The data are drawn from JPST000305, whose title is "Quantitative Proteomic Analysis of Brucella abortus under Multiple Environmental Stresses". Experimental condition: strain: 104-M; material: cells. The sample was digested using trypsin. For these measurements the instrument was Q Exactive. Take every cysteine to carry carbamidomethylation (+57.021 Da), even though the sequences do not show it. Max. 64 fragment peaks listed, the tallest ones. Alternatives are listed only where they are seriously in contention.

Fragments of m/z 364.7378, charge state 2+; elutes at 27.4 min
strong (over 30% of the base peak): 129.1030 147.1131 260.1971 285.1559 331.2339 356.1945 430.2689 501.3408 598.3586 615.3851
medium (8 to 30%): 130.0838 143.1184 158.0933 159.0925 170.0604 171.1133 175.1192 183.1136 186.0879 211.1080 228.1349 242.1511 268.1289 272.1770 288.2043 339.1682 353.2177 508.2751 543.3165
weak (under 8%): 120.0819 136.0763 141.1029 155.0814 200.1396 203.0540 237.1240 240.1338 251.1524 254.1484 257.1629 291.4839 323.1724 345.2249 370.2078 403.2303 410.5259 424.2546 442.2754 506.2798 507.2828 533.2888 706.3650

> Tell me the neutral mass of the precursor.
The calculation (m/z − 1.00728) × 2 returns 727.461 Da.

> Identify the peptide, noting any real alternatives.
INAVALK
Probability: 0.98

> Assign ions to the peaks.
147.11 [y1]; 260.20 [y2]; 331.23 [y3]; 501.34 [y5]; 615.39 [y6]; 228.13 [b2]; 129.10 [y1-H2O]; 598.36 [y6-NH3]; 211.11 [b2-NH3]; 200.14 [a2]; 143.12 [AV-CO internal]; 158.09 [NA-CO internal]; 171.11 [AV internal]; 186.09 [NA internal]; 242.15 [AVA internal]; 285.16 [NAV internal]; 356.19 [NAVA internal]

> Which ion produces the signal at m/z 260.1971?
m/z: 260.1971 | Ion: y2 | Description: the last 2 residues (LK), charge 1+

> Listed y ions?
y1, y2, y3, y5 and y6.

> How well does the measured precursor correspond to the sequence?
m/z calculated: 364.7369. Resulting error: +2.5 ppm.